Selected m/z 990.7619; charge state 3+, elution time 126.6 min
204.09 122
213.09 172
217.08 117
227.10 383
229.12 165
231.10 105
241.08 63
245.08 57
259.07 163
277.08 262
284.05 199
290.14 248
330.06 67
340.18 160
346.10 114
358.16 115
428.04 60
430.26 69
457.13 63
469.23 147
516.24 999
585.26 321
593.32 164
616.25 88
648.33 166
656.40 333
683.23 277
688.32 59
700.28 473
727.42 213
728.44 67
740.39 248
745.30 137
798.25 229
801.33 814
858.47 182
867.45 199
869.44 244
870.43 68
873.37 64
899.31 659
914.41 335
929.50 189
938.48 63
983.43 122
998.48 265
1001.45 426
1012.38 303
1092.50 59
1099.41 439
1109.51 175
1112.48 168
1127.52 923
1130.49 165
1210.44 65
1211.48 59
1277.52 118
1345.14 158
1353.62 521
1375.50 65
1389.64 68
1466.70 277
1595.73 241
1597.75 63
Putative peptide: KTSLYFEEEPELEM(ox)ESLTDS(ph)PEDR - highly likely, 90%
Modified residues: oxidation on M14 and phosphorylation on S20; Formula: C123H189N28O53PS; Calculated monoisotopic mass: 2969.2413 Da; Precursor mass error: +7.6 ppm; Order taken from the database: K1-L4, P10-E11, M14-E15, P21-E22, D23-R24
Peak labels: 516.24 [y4], 1127.52 [b9], 801.33 [y7-98], 899.31 [y7], 1353.62 [b11], 700.28 [y6-98], 1099.41 [y9], 1001.45 [y9-98], 227.10 [internal EP], 914.41 [y8-98], 585.26 [y5-98], 1012.38 [y8], 683.23 [y5], 1466.70 [b12], 998.48 [b8], 277.08 [internal EM(ox)], 290.14 [y2], 740.39 [b6], 869.44 [b7], 1595.73 [b13], 798.25 [y6], 1109.51 [b9-18], 1130.49 [y10-98], 593.32 [b5], 259.07 [internal EM(ox)-18], 340.18 [internal PEL], 469.23 [internal EPEL], 745.30 [internal PELEM(ox)E], 1277.52 [y11-98], 217.08 [internal ES], 430.26 [b4], 1210.44 [y10-18], 1375.50 [y11], 873.37 [y15-98^2+], 245.08 [internal ED]

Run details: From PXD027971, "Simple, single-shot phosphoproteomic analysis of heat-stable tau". Species listed for the study: Macaca mulatta and Rattus norvegicus. Digestion enzyme: trypsin. Instrument: Q Exactive.